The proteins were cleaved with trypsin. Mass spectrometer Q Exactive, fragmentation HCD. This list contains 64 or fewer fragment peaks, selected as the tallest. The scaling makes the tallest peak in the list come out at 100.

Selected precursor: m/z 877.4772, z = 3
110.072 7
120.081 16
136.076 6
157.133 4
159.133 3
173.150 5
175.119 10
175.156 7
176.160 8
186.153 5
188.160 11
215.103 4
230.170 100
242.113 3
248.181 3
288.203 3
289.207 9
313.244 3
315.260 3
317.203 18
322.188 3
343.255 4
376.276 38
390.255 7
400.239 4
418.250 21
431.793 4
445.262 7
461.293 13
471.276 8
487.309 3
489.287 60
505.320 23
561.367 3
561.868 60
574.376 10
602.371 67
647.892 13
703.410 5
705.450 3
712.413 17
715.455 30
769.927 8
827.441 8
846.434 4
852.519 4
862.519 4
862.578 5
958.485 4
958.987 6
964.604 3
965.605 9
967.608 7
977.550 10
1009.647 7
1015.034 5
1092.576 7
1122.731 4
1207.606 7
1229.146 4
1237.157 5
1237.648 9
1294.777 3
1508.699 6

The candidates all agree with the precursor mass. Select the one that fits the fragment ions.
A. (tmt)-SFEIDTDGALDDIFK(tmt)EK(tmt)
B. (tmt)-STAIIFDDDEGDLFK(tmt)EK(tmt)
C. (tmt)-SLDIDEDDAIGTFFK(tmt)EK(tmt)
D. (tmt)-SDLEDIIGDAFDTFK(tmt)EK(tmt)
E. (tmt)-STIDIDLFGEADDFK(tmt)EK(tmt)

B - (tmt)-STAIIFDDDEGDLFK(tmt)EK(tmt). Matched b and y ions stand at 9 for A, 24 for B, 6 for C, 6 for D and 7 for E.

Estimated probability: 99%
Marked peaks:
| m/z | ion |
|---|---|
| 120.081 | imm(F) |
| 230.170 | whole tag |
| 289.207 | a1 |
| 317.203 | b1 |
| 376.276 | y1 |
| 390.255 | a2 |
| 400.239 | b2-H2O |
| 418.250 | b2 |
| 431.793 | y3(2+) |
| 461.293 | a3 |
| 471.276 | b3-H2O |
| 487.309 | y2-H2O |
| 489.287 | b3 |
| 505.320 | y2 |
| 561.868 | y5(2+) |
| 574.376 | a4 |
| 602.371 | b4 |
| 647.892 | y7(2+) |
| 703.410 | y8-H2O(2+) |
| 712.413 | y8(2+) |
| 715.455 | b5 |
| 769.927 | y9(2+) |
| 827.441 | y10(2+) |
| 862.519 | b6 |
| 862.578 | y3 |
| 958.485 | y12(2+) |
| 958.987 | y12(2+) iso1 |
| 977.550 | b7 |
| 1009.647 | y4 |
| 1015.034 | y13(2+) |
| 1092.576 | b8 |
| 1122.731 | y5 |
| 1207.606 | b9 |
| 1294.777 | y7 |
| 1508.699 | b12 |